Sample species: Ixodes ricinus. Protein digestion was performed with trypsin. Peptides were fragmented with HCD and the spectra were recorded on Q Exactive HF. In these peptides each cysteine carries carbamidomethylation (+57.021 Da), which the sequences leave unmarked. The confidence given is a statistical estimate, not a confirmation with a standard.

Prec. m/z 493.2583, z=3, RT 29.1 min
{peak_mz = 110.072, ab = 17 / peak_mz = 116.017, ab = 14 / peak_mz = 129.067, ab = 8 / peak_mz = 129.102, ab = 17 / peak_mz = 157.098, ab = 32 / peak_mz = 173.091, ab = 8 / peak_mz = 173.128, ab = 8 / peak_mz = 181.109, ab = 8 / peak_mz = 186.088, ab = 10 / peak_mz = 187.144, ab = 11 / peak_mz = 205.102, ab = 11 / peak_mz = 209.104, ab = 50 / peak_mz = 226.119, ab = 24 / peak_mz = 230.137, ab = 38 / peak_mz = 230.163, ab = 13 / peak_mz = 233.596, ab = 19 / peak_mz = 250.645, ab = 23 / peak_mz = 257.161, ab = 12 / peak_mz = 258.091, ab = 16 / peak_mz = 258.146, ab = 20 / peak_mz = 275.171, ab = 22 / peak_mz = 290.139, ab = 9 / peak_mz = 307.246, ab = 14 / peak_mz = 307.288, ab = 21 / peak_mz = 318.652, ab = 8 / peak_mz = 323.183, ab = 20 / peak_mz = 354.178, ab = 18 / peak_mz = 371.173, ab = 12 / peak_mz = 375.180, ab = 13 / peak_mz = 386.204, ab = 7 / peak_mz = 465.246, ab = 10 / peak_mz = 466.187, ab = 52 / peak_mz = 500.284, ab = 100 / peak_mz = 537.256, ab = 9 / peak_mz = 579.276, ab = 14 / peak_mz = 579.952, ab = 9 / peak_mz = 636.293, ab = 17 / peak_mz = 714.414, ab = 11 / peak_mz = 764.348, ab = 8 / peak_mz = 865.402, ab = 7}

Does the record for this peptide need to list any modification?
No modifications to list.

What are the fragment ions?
imm. H (110.072), y1-H2O (129.102), a2 (181.109), int. GQ (186.088), b2 (209.104), int. PQ (226.119), b4 2+ (233.596), y4 2+ (250.645), y2-H2O (257.161), int. PC (258.091), y2-NH3 (258.146), y2 (275.171), b5 2+ (290.139), b6 2+ (318.652), int. PQQ (354.178), int. PCL (371.173), y3-NH3 (386.204), b4 (466.187), y4 (500.284), b5 (579.276), b6 (636.293), y6 (714.414), b7 (764.348), b8 (865.402)

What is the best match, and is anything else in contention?
HAPCLGQTLPQQK - very high, 99%

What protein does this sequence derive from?
AV422 (A0A8F2ZDF9), residues 110 to 122 (shared; other genes: 6).

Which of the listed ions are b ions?
b2, b4, b5, b6, b7 and b8.

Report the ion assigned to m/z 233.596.
The identity of the m/z 233.596 peak is b4 2+: the first 4 residues (HAPC), charge 2+.